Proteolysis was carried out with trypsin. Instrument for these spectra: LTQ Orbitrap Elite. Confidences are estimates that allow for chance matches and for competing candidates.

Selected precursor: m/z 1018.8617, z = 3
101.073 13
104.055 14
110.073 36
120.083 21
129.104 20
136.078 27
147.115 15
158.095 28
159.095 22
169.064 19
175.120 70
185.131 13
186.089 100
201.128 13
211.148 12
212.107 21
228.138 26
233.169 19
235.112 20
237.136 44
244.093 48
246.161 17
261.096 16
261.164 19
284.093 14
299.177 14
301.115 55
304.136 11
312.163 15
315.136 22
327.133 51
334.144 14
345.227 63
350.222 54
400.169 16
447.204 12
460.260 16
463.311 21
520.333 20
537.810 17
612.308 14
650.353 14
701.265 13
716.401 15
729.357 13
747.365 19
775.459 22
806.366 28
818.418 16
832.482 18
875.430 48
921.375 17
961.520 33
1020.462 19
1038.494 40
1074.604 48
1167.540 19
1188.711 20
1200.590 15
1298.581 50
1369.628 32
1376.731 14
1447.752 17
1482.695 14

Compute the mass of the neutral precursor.
The expression (m/z − 1.00728) × 3 evaluates to 3053.563 Da.

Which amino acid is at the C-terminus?
Arginine, symbol R.

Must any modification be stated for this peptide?
No.

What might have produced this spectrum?
VHLLGPSAGELINEAALAMEYGASAEDVAR
Confidence: 99%

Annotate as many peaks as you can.
y1: 175.120
y3: 345.227
b3: 350.222
y12: 1298.581
b11: 1074.604
internal-NE: 244.093
y9: 875.430
b2: 237.136
y10: 1038.494
imm(H): 110.073
b10: 961.520
y13: 1369.628
y1-NH3: 158.095
imm(Y): 136.078
internal-IN: 228.138
internal-NEA: 315.136
b8: 775.459
b4: 463.311
b5: 520.333
y11: 1167.540
y10-H2O: 1020.462
y7: 747.365
b9: 832.482
y2: 246.161
b11^2: 537.810
y4: 460.260
y8: 818.418
imm(M): 104.055
y14: 1482.695
internal-AL: 185.131
y7-H2O: 729.357

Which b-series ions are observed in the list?
b2, b3, b4, b5, b8, b9, b10 and b11.

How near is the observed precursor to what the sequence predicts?
+16.5 ppm, based on a calculated m/z of 1018.8449.